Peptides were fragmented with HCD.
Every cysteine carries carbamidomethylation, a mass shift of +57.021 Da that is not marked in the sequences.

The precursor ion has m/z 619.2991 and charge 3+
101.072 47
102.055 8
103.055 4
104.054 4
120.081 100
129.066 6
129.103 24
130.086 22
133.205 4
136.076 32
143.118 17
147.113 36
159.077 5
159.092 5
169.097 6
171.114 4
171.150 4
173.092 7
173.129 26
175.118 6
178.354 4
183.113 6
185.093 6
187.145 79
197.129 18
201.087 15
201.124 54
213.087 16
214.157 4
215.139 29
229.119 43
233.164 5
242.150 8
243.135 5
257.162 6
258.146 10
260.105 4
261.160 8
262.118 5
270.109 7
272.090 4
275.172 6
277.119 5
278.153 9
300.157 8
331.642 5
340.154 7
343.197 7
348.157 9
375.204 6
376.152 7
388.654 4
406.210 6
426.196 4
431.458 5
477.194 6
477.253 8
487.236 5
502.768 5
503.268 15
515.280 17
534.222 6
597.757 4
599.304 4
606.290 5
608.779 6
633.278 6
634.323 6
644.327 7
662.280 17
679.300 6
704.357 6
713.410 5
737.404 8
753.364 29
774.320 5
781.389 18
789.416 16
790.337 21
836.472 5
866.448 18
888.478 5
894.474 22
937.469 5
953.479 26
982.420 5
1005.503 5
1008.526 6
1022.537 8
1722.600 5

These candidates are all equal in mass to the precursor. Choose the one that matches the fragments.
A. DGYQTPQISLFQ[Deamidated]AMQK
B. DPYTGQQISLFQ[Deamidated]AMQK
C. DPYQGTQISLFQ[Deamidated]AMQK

B. How many b and y ions match? 10 for A, 14 for B and 12 for C.

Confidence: almost certain, 99%
Fragment matches: y1 147.113 | y2 275.172 | y3 406.210 | y4 477.253 | y5 606.290 | y6 753.364 | y7 866.448 | y8 953.479 | b2 213.087 | b3 376.152 | b4 477.194 | b5 534.222 | b6 662.280 | b7 790.337 | y1-H2O 129.103 | y1-NH3 130.086 | y2-H2O 257.162 | y2-NH3 258.146 | a2 185.093 | a3 348.157 | imm Q 101.072 | imm M 104.054 | imm F 120.081 | imm Y 136.076